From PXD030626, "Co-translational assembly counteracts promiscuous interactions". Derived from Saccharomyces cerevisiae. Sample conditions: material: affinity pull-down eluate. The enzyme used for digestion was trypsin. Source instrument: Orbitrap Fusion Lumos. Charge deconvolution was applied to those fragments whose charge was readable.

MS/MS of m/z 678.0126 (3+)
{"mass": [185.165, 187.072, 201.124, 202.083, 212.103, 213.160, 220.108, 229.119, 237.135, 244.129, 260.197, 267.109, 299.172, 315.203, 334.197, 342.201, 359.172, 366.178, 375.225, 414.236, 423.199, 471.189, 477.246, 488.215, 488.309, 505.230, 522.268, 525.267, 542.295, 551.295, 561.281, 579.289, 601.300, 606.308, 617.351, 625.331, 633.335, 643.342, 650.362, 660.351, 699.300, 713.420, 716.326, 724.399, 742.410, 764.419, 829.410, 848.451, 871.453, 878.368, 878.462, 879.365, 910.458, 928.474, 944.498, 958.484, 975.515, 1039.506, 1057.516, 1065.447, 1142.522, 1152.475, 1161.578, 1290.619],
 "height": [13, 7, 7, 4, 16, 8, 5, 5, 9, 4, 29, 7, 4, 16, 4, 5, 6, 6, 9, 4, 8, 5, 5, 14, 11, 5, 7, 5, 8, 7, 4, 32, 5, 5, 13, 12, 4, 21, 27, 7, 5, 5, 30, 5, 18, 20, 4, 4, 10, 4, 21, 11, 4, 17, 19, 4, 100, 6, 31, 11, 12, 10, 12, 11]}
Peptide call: KDLGQTVEGEPNFEIDIK
Confidence in the match: 99%
Calculated monoisotopic mass: 2031.0161 Da
Precursor error: -0.0 ppm
Share of listed intensity explained: 64%
Protein match: T-complex protein 1 subunit gamma (CCT3, P39077)
Order not shown by the fragments: K1-D2, L3-G4, I17-K18
Peak annotations: 187.07: internal EG, 201.12: internal TV, 212.10: internal PN, 229.12: internal DL, 244.13: b2, 260.20: y2, 299.17: internal LGQ, 342.20: internal IDI, 359.17: internal PNF, 375.23: y3, 414.24: b4, 488.22: internal EPNF, 488.31: y4, 505.23: internal FEID, 525.27: b5-17, 542.30: b5, 601.30: internal PNFEI, 617.35: y5, 625.33: b6-18, 643.34: b6, 716.33: internal PNFEID, 724.40: b7-18, 742.41: b7, 764.42: y6, 829.41: b15^2+, 871.45: b8, 878.46: y7, 910.46: b9-18, 928.47: b9, 958.48: y8-17, 975.52: y8, 1039.51: b10-18, 1057.52: b10, 1161.58: y10, 1290.62: y11